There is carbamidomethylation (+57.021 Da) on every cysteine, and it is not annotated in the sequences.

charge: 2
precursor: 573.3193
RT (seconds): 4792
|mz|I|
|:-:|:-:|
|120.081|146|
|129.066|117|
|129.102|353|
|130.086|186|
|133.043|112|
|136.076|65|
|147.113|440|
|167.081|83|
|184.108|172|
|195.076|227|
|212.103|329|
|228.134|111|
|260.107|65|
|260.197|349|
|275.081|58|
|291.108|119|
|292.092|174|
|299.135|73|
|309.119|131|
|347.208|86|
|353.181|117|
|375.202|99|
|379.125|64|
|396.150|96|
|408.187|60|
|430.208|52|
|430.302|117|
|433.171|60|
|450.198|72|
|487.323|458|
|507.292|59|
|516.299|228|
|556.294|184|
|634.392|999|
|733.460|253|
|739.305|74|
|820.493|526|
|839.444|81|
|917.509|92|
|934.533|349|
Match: NPNSVFGGILK, probability 99%
Mods: none; Chemical formula: C52H84N14O15; Mass error: -0.0 ppm; Intensity explained: 78%; Source protein: Golgi to ER traffic protein 4 homolog (LOC113492173, A0A7E5VAL3); Protein's organism: Trichoplusia ni; Measured neutral mass: 1144.624 Da
Ion assignments:
147.113: y1
260.197: y2
430.302: y4
487.323: y5
634.392: y6
733.460: y7
820.493: y8
934.533: y9
516.299: y10(2+)
212.103: b2
129.102: y1-18
130.086: y1-17
917.509: y9-17
507.292: y10-18(2+)
195.076: b2-17
309.119: b3-17
396.150: b4-17
184.108: a2
228.134: internal GGI
299.135: internal PNS
375.202: internal FGGI
120.081: imm F

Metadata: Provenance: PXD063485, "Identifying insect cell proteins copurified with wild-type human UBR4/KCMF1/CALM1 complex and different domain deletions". Sample source (organism): Trichoplusia ni. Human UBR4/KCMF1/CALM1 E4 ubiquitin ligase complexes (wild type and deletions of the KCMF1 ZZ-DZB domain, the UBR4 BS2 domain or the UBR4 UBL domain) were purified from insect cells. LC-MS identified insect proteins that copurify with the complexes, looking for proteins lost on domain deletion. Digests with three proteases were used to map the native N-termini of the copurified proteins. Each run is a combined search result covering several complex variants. Experimental condition: strain: High Five cells; material: purified recombinant human UBR4/KCMF1/CALM1 complex with copurified insect proteins; extract: HisTrap affinity and size-exclusion purification. Protein digestion was performed with trypsin. Peptides were fragmented with HCD and the spectra were recorded on Orbitrap Exploris 480.